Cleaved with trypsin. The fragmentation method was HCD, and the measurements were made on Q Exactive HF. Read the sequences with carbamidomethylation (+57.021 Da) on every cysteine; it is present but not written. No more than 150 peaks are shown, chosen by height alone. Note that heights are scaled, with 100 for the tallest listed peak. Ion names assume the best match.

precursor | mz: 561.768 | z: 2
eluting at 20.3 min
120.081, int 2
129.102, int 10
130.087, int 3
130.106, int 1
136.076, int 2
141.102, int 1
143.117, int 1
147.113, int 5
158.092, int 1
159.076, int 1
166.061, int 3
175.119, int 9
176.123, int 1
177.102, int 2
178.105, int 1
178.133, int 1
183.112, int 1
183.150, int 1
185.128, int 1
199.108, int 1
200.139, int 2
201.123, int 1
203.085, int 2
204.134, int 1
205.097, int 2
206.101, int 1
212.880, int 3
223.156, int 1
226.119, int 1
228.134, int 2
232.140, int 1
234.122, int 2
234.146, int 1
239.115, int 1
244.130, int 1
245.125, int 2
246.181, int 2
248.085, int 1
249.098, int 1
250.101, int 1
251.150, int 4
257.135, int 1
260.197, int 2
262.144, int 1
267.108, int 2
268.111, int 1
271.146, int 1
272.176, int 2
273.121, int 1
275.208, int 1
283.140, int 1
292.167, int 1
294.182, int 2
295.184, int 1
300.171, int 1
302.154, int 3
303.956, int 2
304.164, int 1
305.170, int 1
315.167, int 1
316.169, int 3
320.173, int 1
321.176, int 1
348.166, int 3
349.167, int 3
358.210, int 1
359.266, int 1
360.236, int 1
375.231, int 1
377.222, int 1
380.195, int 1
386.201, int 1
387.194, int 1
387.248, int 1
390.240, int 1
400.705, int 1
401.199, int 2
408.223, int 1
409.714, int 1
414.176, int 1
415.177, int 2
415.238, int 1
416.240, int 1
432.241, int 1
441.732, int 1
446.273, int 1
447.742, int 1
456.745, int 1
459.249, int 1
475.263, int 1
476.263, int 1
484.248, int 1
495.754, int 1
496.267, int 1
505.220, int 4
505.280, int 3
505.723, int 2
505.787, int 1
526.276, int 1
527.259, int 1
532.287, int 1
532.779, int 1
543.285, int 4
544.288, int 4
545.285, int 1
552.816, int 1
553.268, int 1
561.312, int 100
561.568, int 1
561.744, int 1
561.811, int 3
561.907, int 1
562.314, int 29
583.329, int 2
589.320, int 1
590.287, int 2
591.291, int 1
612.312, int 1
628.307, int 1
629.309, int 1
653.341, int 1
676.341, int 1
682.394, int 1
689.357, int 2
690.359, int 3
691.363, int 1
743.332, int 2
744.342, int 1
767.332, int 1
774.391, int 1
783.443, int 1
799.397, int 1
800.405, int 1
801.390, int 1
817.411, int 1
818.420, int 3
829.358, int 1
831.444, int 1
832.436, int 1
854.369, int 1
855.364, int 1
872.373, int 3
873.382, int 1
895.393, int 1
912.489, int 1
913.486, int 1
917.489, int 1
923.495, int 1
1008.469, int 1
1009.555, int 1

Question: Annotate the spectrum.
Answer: 147.113 is y1 | 294.182 is y2 | 408.223 is y3 | 628.307 is y5 | 743.332 is y6 | 872.373 is y7 | 505.220 is y8^2 | 251.150 is b2 | 380.195 is b3 | 829.358 is b7 | 415.177 is b7^2 | 129.102 is y1-18 | 130.087 is y1-17 | 854.369 is y7-18 | 223.156 is a2 | 120.081 is imm F | 136.076 is imm Y | 130.106 is y1-18 M+1 | 295.184 is y2 M+1 | 505.723 is y8^2 M+1 | 629.309 is y5 M+1 | 744.342 is y6 M+1 | 873.382 is y7 M+1

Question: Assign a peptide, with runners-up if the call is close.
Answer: IHEN(deam)GYNFK, almost certain, 99%

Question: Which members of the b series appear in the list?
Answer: b2, b3 and b7.